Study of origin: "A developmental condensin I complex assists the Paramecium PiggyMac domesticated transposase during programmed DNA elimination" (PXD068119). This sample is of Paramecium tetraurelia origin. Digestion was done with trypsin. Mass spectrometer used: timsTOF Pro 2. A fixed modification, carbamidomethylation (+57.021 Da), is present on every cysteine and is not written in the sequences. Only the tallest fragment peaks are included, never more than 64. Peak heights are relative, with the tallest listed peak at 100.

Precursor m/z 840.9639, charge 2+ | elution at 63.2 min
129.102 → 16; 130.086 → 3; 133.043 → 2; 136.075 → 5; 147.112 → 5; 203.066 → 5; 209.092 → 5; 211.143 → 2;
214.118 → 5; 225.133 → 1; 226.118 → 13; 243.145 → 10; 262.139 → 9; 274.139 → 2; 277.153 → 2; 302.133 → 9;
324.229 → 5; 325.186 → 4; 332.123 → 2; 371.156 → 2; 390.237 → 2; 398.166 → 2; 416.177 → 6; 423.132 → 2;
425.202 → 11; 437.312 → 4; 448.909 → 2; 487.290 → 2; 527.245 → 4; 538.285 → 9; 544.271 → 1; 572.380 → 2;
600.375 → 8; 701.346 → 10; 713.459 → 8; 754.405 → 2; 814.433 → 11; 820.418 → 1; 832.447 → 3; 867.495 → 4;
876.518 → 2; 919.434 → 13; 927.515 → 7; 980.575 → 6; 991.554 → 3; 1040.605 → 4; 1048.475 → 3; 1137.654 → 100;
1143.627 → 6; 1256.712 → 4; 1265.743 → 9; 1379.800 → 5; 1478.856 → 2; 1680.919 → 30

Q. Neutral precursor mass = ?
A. The value is 1679.913 Da, the product of (m/z − 1.00728) and 2.

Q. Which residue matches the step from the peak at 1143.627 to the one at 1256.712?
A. Between the peaks lies a gap of 113.085, matching leucine or isoleucine (L/I), for which the residue mass is 113.084.

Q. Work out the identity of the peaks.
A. 147.112 = y1, 262.139 = y2, 425.202 = y3, 538.285 = y4, 701.346 = y5, 814.433 = y6, 927.515 = y7, 1040.605 = y8, 1137.654 = y9, 1265.743 = y10, 1379.800 = y11, 1478.856 = y12, 203.066 = b2, 302.133 = b3, 416.177 = b4, 544.271 = b5, 754.405 = b7, 867.495 = b8, 980.575 = b9, 1143.627 = b10, 1256.712 = b11, 129.102 = y1-H2O, 130.086 = y1-NH3, 398.166 = b4-H2O, 527.245 = b5-NH3, 274.139 = a3, 832.447 = p-NH3 2+, 1680.919 = p, 211.143 = int PI, 214.118 = int VN, 243.145 = int NK, 277.153 = int LY, 324.229 = int PII, 390.237 = int ILY, 437.312 = int PIIL, 600.375 = int PIILY, 713.459 = int PIILYL, 136.075 = Imm-Y

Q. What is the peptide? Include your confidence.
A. SDVNKPIILYLYDK
Conf.: very high

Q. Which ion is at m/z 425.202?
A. m/z 425.202 corresponds to y3, i.e. the last 3 residues (YDK), charge 1+.

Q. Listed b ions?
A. b2, b3, b4, b5, b7, b8, b9, b10 and b11.

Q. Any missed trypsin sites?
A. Missed sites: 0.